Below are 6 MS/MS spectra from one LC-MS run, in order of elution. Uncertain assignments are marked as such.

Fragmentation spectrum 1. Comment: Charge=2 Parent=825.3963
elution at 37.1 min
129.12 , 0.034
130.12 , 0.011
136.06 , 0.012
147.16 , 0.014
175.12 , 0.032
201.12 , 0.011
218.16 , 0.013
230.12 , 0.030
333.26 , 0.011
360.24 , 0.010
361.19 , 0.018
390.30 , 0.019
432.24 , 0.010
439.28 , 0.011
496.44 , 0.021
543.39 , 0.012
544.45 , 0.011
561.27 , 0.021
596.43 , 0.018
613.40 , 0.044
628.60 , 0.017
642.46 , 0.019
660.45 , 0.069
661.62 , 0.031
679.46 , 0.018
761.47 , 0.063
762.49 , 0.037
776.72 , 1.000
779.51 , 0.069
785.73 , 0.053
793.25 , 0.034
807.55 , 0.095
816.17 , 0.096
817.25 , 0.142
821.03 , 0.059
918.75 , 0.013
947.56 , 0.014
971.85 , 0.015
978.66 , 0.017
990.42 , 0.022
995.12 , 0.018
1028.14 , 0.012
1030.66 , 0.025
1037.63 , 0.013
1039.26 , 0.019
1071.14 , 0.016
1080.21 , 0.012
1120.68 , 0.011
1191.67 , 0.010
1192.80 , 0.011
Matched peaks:
175.12  y(1)+ +R
360.24  y(3)+ +GQ
613.40  y(5)+ +PR
990.42  y(8)+ +LPS(ph)
230.12  b(2)+ +TQ
561.27  b(5)+ +MAE
660.45  b(6)+ +V
779.51  y(7)-H3PO4+
496.44  y(9)-H3PO4++
1120.68  y(10)-H3PO4+
1191.67  y(11)-H3PO4+
776.72  parent-H3PO4++
816.17  parent-H2O++
817.25  parent-NH3++
661.62  b(6)+ M+1
First choice: TQMAEVLPS(ph)PRGQR (prob. 0.95)

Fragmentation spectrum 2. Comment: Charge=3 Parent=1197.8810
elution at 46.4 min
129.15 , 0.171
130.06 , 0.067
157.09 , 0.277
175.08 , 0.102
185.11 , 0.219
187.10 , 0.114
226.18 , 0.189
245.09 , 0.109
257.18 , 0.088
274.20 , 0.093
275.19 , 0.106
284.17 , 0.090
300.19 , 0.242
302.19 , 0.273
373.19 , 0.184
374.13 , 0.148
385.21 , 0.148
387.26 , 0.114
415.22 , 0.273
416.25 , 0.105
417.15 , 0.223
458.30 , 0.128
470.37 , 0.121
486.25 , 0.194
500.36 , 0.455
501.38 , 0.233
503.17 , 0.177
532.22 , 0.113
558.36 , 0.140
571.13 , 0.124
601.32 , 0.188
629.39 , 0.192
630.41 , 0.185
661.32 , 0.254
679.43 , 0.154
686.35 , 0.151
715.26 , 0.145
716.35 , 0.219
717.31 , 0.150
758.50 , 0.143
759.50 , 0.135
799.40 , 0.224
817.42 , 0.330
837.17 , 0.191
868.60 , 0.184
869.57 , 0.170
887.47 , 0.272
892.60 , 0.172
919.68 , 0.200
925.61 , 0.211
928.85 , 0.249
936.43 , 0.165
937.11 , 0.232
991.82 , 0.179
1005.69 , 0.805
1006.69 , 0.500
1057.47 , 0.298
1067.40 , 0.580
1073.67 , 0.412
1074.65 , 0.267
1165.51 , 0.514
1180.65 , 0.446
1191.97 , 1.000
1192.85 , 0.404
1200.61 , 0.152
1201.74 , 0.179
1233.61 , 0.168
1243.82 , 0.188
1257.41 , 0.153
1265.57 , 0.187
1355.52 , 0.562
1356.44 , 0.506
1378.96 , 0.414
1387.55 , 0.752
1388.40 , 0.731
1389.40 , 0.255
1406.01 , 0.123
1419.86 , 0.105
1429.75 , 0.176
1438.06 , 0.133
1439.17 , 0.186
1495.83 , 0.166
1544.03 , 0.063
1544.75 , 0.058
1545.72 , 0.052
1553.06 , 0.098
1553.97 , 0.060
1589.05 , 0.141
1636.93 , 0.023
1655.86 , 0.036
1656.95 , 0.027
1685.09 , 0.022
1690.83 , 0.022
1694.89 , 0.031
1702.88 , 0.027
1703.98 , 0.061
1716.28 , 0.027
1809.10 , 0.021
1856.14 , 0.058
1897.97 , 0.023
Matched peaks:
275.19  y(2)+ +KK
500.36  y(4)+ +PK
629.39  y(5)+ +E
758.50  y(6)+ +E
887.47  y(7)+ +E
1073.67  y(8)+ +W
1243.82  y(10)+ +GI
1429.75  y(12)+ +AN(deam)
937.11  y(16)++
1057.47  y(18)++ +LQ
1265.57  y(22)++
1387.55  y(24)++ +PM(ox)
925.61  y(24)+++
1438.06  y(25)++ +T
1495.83  y(26)++ +D
1589.05  y(28)++ +AD
1703.98  y(30)++ +DD
185.11  b(2)+ +LA
300.19  b(3)+ +D
415.22  b(4)+ +D
486.25  b(5)+ +A
601.32  b(6)+ +D
716.35  b(7)+ +D
817.42  b(8)+ +T
129.15  y(1)-H2O+
257.18  y(2)-H2O+
1694.89  y(30)-H2O++
799.40  b(8)-H2O+
1165.51  b(22)-H2O++
157.09  a(2)+
387.26  a(4)+
458.30  a(5)+
1191.97  parent-H2O+++
416.25  b(4)+ M+1
1074.65  y(8)+ M+1
First choice: LADDADDTPM(ox)EESALQNTNNAN(deam)GIWEEEPKKK selected as M+1 (prob. 0.75)

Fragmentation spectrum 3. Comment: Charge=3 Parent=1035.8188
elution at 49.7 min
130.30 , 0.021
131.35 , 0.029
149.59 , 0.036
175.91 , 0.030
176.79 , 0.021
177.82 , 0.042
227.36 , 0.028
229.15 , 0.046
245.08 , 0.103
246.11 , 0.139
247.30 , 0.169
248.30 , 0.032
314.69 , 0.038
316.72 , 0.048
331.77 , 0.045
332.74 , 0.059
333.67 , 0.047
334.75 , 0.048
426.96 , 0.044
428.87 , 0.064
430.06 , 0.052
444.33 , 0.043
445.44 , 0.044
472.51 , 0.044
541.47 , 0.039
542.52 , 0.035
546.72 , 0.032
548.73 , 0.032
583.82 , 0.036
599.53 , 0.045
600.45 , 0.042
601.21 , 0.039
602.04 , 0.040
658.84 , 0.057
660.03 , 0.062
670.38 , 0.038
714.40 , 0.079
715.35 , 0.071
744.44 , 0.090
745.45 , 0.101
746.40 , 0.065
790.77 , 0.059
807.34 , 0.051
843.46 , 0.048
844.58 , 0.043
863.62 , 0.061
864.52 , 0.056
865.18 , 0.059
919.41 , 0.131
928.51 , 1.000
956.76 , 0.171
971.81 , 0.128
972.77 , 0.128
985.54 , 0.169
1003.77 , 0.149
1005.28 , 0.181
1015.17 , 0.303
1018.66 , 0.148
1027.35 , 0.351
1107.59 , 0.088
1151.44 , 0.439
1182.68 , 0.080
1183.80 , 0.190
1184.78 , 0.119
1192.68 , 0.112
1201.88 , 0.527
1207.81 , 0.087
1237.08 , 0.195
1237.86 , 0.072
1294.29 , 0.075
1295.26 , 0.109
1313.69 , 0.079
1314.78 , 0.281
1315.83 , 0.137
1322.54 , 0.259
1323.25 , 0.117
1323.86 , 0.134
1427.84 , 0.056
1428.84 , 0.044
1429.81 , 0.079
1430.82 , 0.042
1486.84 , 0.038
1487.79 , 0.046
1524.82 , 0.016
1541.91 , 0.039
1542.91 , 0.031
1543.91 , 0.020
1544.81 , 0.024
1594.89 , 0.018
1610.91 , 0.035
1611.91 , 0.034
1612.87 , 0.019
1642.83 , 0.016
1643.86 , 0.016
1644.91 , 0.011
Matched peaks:
714.40  y(6)+
843.46  y(7)+ +E
1643.86  y(14)+
985.54  y(17)++ +DPN
1107.59  y(19)++ +DE
1151.44  y(20)++ +S
1201.88  y(21)++ +T
1237.08  y(22)++ +A
1294.29  y(23)++ +N
1322.54  y(24)++ +G
1018.66  b(20)++
1192.68  y(21)-H2O++
1644.91  y(14)+ M+1
First choice: SSSSLGNATSDEDPNTNIMNINENKN(deam)IPK (prob. 0.35); SSSSLGNATSDEDPNTNIMNINEN(deam)KNIPK (prob. 0.05)

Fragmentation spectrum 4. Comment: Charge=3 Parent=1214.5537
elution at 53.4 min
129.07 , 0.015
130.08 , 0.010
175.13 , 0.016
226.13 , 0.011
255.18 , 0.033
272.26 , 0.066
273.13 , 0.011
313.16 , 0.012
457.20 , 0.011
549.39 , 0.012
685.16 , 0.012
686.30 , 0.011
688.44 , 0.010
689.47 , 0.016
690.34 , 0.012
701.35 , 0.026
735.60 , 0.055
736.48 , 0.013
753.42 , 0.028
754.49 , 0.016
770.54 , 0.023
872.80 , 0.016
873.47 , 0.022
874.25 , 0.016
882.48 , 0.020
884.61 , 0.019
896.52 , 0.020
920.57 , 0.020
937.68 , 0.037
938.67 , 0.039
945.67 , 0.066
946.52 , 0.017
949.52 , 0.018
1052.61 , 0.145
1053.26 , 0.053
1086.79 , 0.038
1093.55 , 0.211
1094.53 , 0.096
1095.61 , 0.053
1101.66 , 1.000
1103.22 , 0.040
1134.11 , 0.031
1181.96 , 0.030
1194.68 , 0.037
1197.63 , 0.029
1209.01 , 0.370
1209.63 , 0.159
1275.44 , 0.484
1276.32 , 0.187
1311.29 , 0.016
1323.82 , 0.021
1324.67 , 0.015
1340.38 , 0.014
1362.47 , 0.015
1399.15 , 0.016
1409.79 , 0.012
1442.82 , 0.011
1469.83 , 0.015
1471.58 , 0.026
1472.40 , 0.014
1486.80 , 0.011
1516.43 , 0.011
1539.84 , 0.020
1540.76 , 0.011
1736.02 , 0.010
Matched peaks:
272.26  y(2)+ +PR
1539.84  y(14)+
770.54  y(14)++
1275.44  y(23)++
1471.58  y(27)++
1101.66  y(30)+++ +GFR
701.35  b(7)+
1093.55  b(11)+
735.60  b(14)++ +GYR
255.18  y(2)-NH3+
1323.82  y(24)-H2O++
1209.01  parent-H2O+++
1094.53  b(11)+ M+1
1540.76  y(14)+ M+1
First choice: GPAN(deam)GFRGGYDGYRPSFSNTPNSGYTQSQFSAPR (prob. 0.40)

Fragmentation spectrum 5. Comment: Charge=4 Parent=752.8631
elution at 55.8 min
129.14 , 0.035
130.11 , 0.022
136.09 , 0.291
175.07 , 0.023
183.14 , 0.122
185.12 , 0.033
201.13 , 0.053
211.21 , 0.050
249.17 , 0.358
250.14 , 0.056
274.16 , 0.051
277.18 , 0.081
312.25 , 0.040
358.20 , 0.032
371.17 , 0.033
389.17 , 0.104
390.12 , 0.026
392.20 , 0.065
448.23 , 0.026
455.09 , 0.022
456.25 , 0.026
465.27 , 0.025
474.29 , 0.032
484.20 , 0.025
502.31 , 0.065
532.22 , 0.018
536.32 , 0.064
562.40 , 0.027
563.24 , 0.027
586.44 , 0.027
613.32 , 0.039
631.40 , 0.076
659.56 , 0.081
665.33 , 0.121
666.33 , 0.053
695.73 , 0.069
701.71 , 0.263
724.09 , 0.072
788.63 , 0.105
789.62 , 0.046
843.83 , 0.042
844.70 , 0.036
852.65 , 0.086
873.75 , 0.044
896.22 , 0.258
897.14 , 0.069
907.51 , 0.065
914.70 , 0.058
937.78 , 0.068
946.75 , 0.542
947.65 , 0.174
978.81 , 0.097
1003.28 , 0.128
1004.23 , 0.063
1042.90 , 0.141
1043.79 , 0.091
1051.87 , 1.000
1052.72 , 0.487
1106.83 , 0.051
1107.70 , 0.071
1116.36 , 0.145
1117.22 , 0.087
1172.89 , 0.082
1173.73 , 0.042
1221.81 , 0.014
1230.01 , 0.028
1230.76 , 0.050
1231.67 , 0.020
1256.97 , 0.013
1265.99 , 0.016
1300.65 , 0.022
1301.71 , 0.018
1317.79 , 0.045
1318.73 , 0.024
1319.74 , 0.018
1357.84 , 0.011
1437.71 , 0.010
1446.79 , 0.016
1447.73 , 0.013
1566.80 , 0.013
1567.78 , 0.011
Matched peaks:
465.27  y(3)+ +W(kyn)QK
536.32  y(4)+ +A
1317.79  y(10)+
659.56  y(10)++
1446.79  y(11)+ +E
724.09  y(11)++
788.63  y(12)++ +E
852.65  y(13)++ +Q
896.22  y(14)++ +S
946.75  y(15)++ +T
1003.28  y(16)++ +I
1051.87  y(17)++ +P
701.71  y(17)+++
1116.36  y(18)++ +E
1230.01  y(20)++ +DL
277.18  b(2)+ +YI
392.20  b(3)+ +D
907.51  b(8)+
129.14  y(1)-H2O+
448.23  y(3)-NH3+
249.17  a(2)+
665.33  y(5)+ or b(6)+
1042.90  y(17)-H2O++ or y(17)-NH3++
1172.89  y(19)++ or b(20)++
136.09  immonium Y
1318.73  y(10)+ M+1
1447.73  y(11)+ M+1
First choice: YIDSADLEPITSQEEPVRYHEAW(kyn)QK (prob. 0.85)

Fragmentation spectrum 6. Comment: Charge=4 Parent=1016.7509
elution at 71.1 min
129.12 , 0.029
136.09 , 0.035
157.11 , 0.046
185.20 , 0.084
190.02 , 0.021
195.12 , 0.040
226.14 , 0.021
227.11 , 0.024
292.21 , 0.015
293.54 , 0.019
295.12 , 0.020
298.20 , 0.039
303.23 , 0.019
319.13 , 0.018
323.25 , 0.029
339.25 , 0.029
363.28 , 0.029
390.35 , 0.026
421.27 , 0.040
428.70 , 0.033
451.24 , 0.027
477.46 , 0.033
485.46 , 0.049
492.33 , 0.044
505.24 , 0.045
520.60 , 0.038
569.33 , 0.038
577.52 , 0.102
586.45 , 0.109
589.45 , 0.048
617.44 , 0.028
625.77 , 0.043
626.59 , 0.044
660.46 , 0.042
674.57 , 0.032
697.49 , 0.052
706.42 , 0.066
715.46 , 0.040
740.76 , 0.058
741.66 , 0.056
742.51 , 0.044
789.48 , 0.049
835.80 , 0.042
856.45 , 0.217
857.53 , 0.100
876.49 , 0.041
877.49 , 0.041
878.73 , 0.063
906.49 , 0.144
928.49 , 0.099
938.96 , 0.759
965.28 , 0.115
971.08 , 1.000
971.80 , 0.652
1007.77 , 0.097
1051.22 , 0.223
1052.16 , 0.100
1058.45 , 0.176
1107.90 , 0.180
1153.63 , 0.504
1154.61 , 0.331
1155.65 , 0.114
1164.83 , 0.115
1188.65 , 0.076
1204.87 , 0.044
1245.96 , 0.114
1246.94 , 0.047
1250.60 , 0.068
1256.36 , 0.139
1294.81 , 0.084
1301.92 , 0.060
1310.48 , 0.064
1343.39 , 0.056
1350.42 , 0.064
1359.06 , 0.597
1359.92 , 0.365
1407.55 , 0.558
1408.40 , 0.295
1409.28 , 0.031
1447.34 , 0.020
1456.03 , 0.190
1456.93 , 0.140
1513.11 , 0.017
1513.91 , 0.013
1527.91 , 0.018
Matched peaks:
303.23  y(2)+ +RK
586.45  y(5)+ +PGE
715.46  y(6)+ +E
971.80  y(8)+ +QQ
1107.90  y(18)++
1164.83  y(19)++ +L
1245.96  y(20)++ +Y
1359.06  y(22)++ +PE
906.49  y(22)+++
1407.55  y(23)++ +P
938.96  y(23)+++
1456.03  y(24)++ +P
1256.36  y(32)+++
185.20  b(2)+ +LA
298.20  b(3)+ +L
589.45  b(6)+ +PGH
660.46  b(7)+ +A
789.48  b(8)+ +E
876.49  b(9)+ +S
1153.63  b(11)+ +YN
577.52  b(11)++
1250.60  b(12)+ +P
674.57  b(13)++ +P
129.12  y(1)-H2O+
569.33  y(5)-NH3+
697.49  y(6)-H2O+
157.11  a(2)+
136.09  immonium Y
First choice: LALPGHAESYNPPPEYLLSEEER(cit)LAWEQQEPGERK (prob. 0.40); LALPGHAESYNPPPEYLLSEEERLAWEQQEPGERK selected as M+1 (prob. 0.20); LALPGHAESYNPPPEYLLSEEERLAWEQQ(deam)EPGERK (prob. 0.05); LALPGHAESYNPPPEYLLSEEERLAWEQ(deam)QEPGERK (prob. 0.05)

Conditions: The biological source of the sample is Homo sapiens. Experimental condition: strain: HEK293T; material: cells; extract: GFP-Trap immunoprecipitate, on-bead tryptic digest. The peptides come from proteins digested with trypsin. Run on Orbitrap Fusion, fragmented with HCD. MS2 resolution: low (0.5 m/z tolerance).